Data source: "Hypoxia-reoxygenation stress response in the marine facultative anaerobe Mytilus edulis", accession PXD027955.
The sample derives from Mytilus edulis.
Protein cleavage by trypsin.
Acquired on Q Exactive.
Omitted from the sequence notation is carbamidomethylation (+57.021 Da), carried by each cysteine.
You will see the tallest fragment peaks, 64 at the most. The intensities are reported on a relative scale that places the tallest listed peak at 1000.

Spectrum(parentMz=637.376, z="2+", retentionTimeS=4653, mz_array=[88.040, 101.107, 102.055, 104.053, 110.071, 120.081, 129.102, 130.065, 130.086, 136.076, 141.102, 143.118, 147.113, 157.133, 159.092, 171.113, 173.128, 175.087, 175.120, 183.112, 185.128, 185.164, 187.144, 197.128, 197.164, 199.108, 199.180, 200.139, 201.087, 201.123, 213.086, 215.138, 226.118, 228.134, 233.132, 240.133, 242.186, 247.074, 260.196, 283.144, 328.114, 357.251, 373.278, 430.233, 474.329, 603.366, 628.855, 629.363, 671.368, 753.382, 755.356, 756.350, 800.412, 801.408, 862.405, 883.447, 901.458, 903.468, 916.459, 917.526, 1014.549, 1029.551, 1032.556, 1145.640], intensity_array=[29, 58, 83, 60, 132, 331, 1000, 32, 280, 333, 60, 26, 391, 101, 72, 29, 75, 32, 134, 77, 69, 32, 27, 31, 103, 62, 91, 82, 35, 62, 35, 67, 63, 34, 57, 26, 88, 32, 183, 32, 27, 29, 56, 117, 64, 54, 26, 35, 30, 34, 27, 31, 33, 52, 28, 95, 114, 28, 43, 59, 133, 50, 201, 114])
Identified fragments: {"147.113": "y1 +K", "260.196": "y2 +L", "373.278": "y3 +L", "474.329": "y4 +T", "603.366": "y5 +E", "917.526": "y8 +SNI", "1032.556": "y9 +D", "1145.640": "y10 +L", "242.186": "b2 +KL", "671.368": "b6", "800.412": "b7 +E", "901.458": "b8 +T", "1014.549": "b9 +L", "129.102": "y1-H2O", "130.086": "y1-NH3", "883.447": "b8-H2O", "101.107": "a1", "628.855": "p-NH3++", "88.040": "immonium D", "102.055": "immonium E"}
Likeliest peptide: KLDSNIETLLK (prob. 90%)
Molecular formula: C56H100N14O19 | Calculated monoisotopic mass: 1272.7289 Da | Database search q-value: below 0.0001 | Protein: Major vault protein (MEDL_12087, A0A8S3QQT6) | Measured neutral mass: 1272.737 Da